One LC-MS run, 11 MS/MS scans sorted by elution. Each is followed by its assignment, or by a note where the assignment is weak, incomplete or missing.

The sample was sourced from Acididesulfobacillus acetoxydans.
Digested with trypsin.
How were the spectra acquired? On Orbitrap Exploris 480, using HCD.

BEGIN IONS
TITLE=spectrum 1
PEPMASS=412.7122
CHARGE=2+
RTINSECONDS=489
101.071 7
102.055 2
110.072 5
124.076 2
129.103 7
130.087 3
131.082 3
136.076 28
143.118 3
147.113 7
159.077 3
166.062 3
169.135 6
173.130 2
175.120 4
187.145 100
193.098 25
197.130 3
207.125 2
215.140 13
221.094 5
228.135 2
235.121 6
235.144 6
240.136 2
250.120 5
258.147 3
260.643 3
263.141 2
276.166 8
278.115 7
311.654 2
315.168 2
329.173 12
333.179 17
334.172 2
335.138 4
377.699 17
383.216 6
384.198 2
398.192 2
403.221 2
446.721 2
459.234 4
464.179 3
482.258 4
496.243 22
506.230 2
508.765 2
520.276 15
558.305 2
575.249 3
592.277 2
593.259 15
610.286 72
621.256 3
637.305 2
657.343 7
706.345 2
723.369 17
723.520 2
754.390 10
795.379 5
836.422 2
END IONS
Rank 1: TLNYGEK - 99%
Ions assigned:
187.145	a2
610.286	y5
136.076	immonium Y
193.098	int(YG-CO)
496.243	y4
333.179	y3
723.369	y6
593.259	y5-NH3
215.140	b2
129.103	y1-H2O
147.113	y1
278.115	int(NY)
221.094	int(YG)
250.120	int(NY-CO)
335.138	int(NYG)
464.179	int(NYGE)
258.147	y2-H2O
130.087	y1-NH3
197.130	b2-H2O
706.345	y6-NH3
102.055	immonium E
592.277	y5-H2O
228.135	int(LN)
315.168	y3-H2O

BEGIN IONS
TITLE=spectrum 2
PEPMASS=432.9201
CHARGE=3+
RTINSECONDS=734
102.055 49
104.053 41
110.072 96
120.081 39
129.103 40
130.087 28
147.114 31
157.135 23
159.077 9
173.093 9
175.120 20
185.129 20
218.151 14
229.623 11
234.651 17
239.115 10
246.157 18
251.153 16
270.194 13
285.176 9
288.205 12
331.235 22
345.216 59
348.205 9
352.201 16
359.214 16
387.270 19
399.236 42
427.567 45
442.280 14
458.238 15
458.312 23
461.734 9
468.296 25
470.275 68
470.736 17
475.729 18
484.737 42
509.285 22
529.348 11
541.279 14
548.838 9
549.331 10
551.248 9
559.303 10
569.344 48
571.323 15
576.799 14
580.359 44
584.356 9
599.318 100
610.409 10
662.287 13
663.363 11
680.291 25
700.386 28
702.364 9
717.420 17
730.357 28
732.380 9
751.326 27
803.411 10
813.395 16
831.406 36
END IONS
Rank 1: EALRGPGSAAVIR - 99%
Ions assigned:
470.275	b4
102.055	a1
458.312	y4
509.285	b5-H2O
175.120	y1
387.270	y3
442.280	a4
288.205	y2
529.348	y5
663.363	b7-H2O
584.356	y12 2+
548.838	y11 2+
173.093	a2
Probable second peptide in the scan: RLEAEMTHLAK, 3+, precursor 433.57. Ions: y1 147.114, y2 218.151, b2 270.194, y3 331.235, b3 399.236, y4 468.296, y5 569.344, b5 599.318, y6 700.386, b6 730.357, b7 831.406

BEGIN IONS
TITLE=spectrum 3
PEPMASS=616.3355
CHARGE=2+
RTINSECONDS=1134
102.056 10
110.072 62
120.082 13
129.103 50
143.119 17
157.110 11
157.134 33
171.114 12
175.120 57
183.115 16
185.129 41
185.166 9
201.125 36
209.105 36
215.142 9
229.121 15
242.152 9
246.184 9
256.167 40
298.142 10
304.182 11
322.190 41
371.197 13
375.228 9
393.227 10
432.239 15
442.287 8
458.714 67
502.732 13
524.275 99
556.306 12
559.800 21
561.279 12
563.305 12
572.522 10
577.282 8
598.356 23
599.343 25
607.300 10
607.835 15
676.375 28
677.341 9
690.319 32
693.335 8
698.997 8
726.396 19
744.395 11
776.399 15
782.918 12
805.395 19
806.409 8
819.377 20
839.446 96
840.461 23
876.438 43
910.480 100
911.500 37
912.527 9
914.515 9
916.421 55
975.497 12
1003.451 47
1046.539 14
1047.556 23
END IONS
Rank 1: IAHAYLFSGPR - 99%
Ions assigned:
910.480	y8
524.275	y9 2+
839.446	y7
110.072	immonium H
175.120	y1
185.129	b2
322.190	b3
157.134	a2
676.375	y6
1047.556	y9
559.800	y10 2+
120.082	immonium F
563.305	y5
304.182	b3-H2O
157.110	y1-H2O
393.227	b4
Probable second peptide in the scan: ALAVAEVNAGMGK, 2+, precursor 615.83. Ions: b3 256.167, y6 577.282, y8 805.395, y10 975.497, y11 1046.539

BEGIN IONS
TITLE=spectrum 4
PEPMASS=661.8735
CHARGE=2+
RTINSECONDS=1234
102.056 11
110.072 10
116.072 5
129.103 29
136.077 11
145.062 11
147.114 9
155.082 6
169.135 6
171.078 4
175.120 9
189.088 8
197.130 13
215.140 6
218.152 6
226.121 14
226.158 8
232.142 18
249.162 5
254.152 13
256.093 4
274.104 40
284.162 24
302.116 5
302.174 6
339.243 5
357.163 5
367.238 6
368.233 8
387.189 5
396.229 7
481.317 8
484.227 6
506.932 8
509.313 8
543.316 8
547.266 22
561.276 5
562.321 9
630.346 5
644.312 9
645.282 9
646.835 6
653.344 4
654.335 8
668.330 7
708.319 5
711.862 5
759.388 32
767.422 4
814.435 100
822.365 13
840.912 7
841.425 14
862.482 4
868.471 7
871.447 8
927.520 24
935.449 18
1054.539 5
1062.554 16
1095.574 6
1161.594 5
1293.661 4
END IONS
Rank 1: AAGPVLPSSPALDK - 90%
Ions assigned:
814.435	y8
129.103	y1-H2O
927.520	y9
226.121	int(AGP)
254.152	int(GPV)
562.321	y11 2+
147.114	y1
481.317	a6
543.316	y5
368.233	a5
509.313	b6
396.229	b5
367.238	int(GPVL)
630.346	y6
Probable second peptide in the scan: STIYPQMVGHTIAVHDGR, 3+, precursor 661.34. Ions: y1 175.120, b2 189.088, y2 232.142, b3 302.174, y4 484.227, y6 654.335, y7 767.422, y8 868.471, y10 1062.554

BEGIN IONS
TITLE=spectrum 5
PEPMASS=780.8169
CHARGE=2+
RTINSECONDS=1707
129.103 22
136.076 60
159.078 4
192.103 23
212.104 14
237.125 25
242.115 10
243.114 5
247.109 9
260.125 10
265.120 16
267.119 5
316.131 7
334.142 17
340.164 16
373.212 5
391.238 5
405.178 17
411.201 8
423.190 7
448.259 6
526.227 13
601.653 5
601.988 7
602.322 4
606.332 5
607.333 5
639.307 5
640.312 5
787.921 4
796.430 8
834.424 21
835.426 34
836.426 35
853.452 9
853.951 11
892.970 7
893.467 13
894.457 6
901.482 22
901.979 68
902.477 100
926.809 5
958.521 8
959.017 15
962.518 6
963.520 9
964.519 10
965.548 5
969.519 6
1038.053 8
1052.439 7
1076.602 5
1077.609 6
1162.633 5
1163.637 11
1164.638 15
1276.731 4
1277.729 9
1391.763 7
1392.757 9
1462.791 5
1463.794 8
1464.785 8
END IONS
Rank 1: MYDVSDYADYYR - 60%; or none of these - 40%
Ions assigned:
136.076	immonium Y
1052.439	y8
267.119	a2
Probable second peptide in the scan: YTSALPNQADLSLKPMGTGPFK, 3+, precursor 779.41. Ions: b2 265.120, b4 423.190, y8 834.424, y9 962.518, y11 1162.633

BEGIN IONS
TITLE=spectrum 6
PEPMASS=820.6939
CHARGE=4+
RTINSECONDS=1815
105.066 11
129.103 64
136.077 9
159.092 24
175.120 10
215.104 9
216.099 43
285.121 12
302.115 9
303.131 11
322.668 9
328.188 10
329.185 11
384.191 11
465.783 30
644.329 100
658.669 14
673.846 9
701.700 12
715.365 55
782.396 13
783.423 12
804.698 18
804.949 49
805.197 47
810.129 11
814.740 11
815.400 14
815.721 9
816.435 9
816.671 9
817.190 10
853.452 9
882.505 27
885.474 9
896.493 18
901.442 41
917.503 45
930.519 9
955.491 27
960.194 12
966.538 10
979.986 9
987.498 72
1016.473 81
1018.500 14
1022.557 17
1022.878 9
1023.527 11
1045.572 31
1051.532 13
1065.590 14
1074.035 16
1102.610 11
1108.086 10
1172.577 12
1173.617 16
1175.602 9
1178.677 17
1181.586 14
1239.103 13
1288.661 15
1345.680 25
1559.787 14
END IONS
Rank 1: SQSVKPPELVIKPVQNDM[+15.9949]EVDIPEFLRR - 90%
Ions assigned:
987.498	y16 2+
804.949	p-CH4SO 4+ 13C
805.197	p-CH4SO 4+ 13C2
917.503	y23 3+
216.099	b2
1045.572	y8
465.783	y7 2+
955.491	y16-CH4SO 2+
804.698	p-CH4SO 4+
1178.677	b11
1065.590	b10
658.669	y16 3+
1051.532	y17 2+
285.121	b3-H2O
960.194	y24 3+
303.131	b3
384.191	b4-H2O
175.120	y1
966.538	b9
1108.086	y18 2+
816.435	p-NH3 4+
853.452	b8
1175.602	b21 2+
930.519	b17 2+
Probable second peptide in the scan: VDLVAREVYGADGVDWAPEAEAK, 3+, precursor 820.74. Ions: b2 215.104, b3 328.188, y6 644.329, y7 715.365, b8 882.505, y8 901.442, y9 1016.473, b12 1288.661, b13 1345.680, b15 1559.787

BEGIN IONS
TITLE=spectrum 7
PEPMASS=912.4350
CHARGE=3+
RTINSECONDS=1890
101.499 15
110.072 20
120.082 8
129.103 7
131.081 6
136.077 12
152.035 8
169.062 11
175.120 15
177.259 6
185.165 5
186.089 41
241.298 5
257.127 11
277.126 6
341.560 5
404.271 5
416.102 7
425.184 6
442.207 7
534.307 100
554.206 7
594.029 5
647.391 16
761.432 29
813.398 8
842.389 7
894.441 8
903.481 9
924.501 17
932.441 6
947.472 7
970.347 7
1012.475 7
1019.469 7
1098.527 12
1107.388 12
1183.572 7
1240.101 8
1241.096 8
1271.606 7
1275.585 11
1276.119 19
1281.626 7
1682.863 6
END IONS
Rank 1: GQANAVTAHLWDSDTDEYNIPYVR - 90%
Ions assigned:
534.307	y4
186.089	b2
761.432	y6
110.072	immonium H
924.501	y7
647.391	y5
175.120	y1
136.077	immonium Y
257.127	b3
169.062	b2-NH3
442.207	b5
425.184	b5-NH3

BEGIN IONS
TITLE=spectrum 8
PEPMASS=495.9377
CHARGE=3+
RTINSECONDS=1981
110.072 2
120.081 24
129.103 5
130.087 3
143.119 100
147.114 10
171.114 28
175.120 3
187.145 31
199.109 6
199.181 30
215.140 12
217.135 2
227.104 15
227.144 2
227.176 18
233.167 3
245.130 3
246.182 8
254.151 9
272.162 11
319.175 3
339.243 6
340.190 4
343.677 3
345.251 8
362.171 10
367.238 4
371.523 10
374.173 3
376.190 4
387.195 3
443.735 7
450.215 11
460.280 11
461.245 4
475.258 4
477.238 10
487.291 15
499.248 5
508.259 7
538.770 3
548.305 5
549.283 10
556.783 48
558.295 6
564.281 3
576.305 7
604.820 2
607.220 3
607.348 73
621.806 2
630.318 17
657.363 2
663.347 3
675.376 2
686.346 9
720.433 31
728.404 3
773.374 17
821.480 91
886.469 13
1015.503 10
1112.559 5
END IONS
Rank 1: LLFPELSHVMGSR - 99%
Ions assigned:
556.783	y10 2+
199.181	a2
120.081	immonium F
227.176	b2
630.318	y11 2+
773.374	y7
886.469	y8
450.215	y4
549.283	y5
1015.503	y9
371.523	y10 3+
686.346	y6
508.259	y9 2+
443.735	y8 2+
499.248	y9-H2O 2+
1112.559	y10
340.190	int(PEL)
564.281	int(PELSH)
245.130	y2-NH3
387.195	y7 2+
319.175	y3
374.173	int(FPE)
343.677	y6 2+
175.120	y1
663.347	int(PELSHV)
621.806	y11-NH3 2+
110.072	immonium H
Probable second peptide in the scan: GITIFDVVK, 2+, precursor 496.30. Ions: y1 147.114, b2 171.114, y2 246.182, b3 272.162, y3 345.251, y4 460.280, y5 607.348, y6 720.433, y7 821.480

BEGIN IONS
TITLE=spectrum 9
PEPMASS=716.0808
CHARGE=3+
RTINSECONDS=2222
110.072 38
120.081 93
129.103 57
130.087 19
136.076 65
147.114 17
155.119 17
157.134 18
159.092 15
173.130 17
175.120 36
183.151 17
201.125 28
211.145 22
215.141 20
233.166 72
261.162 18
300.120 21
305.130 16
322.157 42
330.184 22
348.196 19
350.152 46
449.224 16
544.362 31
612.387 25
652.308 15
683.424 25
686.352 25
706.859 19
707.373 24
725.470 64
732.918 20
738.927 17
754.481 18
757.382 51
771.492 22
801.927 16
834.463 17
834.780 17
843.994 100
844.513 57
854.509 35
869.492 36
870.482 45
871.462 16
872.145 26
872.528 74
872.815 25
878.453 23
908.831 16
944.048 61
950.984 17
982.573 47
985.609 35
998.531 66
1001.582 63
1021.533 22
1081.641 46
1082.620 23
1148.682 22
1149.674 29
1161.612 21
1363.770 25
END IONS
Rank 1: RGETLEALQYLTNLAVAKR - 90%
Ions assigned:
872.528	y8
998.531	b9
136.076	immonium Y
757.382	b7
870.482	b8
175.120	y1
985.609	y9
854.509	y8-H2O
544.362	y5
686.352	b6
878.453	b16-NH3 2+
771.492	y7
1148.682	y10
1161.612	b10
801.927	b14 2+
Probable second peptide in the scan: WYVIDAAGLPLGR, 2+, precursor 715.90. Ions: b2 350.152, b3 449.224, y6 612.387, y7 683.424, y9 869.492, y10 982.573, y11 1081.641

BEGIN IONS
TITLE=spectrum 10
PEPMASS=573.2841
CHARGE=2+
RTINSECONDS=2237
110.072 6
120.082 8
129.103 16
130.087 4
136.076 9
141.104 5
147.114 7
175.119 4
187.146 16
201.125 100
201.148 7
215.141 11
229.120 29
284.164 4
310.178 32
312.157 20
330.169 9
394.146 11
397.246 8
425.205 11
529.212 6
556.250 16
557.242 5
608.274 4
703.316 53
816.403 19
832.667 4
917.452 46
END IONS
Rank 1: DLTLFMDYK - 99%
Ions assigned:
201.125	a2
703.316	y5
917.452	y7
310.178	y2
229.120	b2
312.157	b3-H2O
816.403	y6
129.103	y1-H2O
187.146	int(LT-CO)
556.250	y4
215.141	int(LT)
425.205	y3
394.146	int(FMD)
136.076	immonium Y
330.169	b3
120.082	immonium F
147.114	y1
130.087	y1-NH3

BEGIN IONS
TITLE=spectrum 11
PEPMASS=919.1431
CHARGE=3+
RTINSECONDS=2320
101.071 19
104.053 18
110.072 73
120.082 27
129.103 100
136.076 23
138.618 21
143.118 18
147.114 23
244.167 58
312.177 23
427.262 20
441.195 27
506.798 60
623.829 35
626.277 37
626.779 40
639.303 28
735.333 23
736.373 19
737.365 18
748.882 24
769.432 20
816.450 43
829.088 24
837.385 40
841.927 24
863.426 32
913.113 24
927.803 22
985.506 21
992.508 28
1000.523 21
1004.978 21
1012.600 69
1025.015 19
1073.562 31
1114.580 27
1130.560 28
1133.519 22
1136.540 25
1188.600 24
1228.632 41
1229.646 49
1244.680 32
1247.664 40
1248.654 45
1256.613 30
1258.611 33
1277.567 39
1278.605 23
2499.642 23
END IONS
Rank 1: KLGQELDLFSLHDEGPGFPFFHPK - 90%
Ions assigned:
129.103	y1-H2O
110.072	immonium H
244.167	y2
1244.680	b11
1073.562	y9
1256.613	b22 2+
1130.560	y10
992.508	b18 2+
120.082	immonium F
1114.580	b10-NH3
913.113	p-H2O 3+
748.882	b13 2+
841.927	b15 2+
147.114	y1
427.262	b4
101.071	immonium Q